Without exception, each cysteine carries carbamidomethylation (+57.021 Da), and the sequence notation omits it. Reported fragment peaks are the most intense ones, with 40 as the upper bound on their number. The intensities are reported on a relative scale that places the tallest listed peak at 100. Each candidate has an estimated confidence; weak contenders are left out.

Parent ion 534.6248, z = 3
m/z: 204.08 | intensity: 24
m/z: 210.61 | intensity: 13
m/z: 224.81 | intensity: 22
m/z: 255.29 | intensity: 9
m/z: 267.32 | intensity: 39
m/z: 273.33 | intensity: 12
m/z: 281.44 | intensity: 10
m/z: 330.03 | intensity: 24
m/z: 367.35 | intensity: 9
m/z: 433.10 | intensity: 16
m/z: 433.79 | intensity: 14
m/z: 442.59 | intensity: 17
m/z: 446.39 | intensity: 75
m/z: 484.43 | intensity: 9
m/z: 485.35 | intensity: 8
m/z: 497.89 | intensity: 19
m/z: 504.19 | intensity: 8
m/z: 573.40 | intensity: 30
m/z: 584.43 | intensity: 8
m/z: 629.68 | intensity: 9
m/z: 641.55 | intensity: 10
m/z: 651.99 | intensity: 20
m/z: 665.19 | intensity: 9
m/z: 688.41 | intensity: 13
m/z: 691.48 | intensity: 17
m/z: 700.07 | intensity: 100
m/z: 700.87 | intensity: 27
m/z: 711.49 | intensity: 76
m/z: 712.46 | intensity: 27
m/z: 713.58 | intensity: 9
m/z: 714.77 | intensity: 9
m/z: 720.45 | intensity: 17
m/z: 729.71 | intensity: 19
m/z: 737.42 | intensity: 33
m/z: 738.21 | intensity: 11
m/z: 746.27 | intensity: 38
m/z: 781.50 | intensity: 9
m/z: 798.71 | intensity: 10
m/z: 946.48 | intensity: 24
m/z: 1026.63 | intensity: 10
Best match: LNRVLDSLDRTN[+0.9840]GK 98%
Modified residues: deamidation on N12
Molecular formula: C66H116N22O24
Calculated monoisotopic mass: 1600.8533 Da
Precursor error: -0.4 ppm
Backbone bonds with an ion: 5 of 13
Observed mass: 1600.853 Da
Peaks accounted for: y2 at 204.08 | b3-NH3 at 367.35 | y8++ at 446.39 | y9++ at 504.19 | y6 at 691.48 | b12++ at 700.07 | b6 at 711.49 | b6 isotope at 712.46 | b9 at 1026.63

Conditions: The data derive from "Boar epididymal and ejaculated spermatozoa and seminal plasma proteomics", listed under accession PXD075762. The sample was obtained from Sus scrofa domesticus. Sample details: strain: Pietrain; material: epididymal spermatozoa; health: mature fertile; fraction: gel band 16; extract: SDS extraction, SDS-PAGE in-gel tryptic digest. The protease used was trypsin. The fragmentation method was CID, and the measurements were made on LTQ Orbitrap Velos. Fragment m/z values are accurate only to about 0.5.